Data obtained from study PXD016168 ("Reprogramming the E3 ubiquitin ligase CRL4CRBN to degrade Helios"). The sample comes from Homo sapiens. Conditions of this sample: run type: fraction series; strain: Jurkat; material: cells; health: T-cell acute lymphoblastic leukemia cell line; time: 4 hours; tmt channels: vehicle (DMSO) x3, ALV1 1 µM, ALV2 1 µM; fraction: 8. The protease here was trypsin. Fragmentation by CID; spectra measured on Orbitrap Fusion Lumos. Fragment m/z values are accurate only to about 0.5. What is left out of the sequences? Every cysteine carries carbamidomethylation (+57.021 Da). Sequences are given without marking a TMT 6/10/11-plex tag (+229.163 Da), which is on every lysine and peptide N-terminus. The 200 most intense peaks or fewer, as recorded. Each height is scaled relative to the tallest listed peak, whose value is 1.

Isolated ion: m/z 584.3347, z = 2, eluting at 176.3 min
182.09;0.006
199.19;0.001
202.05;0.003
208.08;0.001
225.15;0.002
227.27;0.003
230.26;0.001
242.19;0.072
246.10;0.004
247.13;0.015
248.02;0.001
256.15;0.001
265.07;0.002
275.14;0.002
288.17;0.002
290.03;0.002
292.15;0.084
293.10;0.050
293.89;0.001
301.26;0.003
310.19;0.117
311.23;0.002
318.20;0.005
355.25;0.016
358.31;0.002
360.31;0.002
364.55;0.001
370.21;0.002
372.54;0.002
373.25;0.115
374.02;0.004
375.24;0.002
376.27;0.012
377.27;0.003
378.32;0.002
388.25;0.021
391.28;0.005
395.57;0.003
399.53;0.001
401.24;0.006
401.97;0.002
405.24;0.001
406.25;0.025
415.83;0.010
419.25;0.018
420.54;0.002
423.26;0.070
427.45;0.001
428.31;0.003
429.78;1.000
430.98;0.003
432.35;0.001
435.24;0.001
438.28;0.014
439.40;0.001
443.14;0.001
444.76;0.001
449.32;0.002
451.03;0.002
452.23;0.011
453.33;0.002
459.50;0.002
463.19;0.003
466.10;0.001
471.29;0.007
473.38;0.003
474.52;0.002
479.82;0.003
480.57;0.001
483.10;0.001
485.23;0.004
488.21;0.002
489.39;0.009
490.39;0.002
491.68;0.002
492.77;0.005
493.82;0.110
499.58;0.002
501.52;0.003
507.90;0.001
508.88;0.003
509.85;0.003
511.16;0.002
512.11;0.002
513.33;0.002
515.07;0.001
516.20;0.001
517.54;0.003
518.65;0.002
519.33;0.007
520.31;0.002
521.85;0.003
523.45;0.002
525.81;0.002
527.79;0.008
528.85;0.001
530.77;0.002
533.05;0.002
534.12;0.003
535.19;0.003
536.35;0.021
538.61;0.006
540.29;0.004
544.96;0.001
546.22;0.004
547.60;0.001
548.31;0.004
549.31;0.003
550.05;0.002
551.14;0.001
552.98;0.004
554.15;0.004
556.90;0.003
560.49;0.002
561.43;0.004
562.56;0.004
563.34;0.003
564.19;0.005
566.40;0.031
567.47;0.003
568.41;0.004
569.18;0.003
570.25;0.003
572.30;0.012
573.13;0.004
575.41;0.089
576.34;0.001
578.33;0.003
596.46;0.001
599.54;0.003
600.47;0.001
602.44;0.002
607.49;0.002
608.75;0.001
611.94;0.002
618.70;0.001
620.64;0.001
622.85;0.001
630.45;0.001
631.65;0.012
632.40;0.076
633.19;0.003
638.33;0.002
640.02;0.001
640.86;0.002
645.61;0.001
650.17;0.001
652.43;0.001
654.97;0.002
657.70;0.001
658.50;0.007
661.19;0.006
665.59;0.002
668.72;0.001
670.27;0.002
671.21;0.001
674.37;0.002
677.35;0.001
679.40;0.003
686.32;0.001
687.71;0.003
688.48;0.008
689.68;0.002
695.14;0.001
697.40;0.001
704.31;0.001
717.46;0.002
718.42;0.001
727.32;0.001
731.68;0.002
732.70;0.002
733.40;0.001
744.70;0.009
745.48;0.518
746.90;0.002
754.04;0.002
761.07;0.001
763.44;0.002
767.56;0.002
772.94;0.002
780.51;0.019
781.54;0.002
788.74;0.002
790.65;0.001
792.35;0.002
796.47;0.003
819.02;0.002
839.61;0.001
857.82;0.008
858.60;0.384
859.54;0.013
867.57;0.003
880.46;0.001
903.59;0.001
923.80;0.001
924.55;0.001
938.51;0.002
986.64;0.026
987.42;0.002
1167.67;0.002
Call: ASPFLLQY
Probability correct: 99%
Modified residues: only the fixed ones | Calculated monoisotopic mass: 1166.6539 Da | Intensity explained: 43%
Ion assignments:
| m/z | ion |
|---|---|
| 292.15 | y2-H2O |
| 310.19 | y2 |
| 388.25 | b2 |
| 406.25 | y3-NH3 |
| 423.26 | y3 |
| 536.35 | y4 |
| 575.41 | p-H2O(2+) |
| 632.40 | b4 |
| 745.48 | b5 |
| 858.60 | b6 |
| 859.54 | b6 iso1 |
| 986.64 | b7 |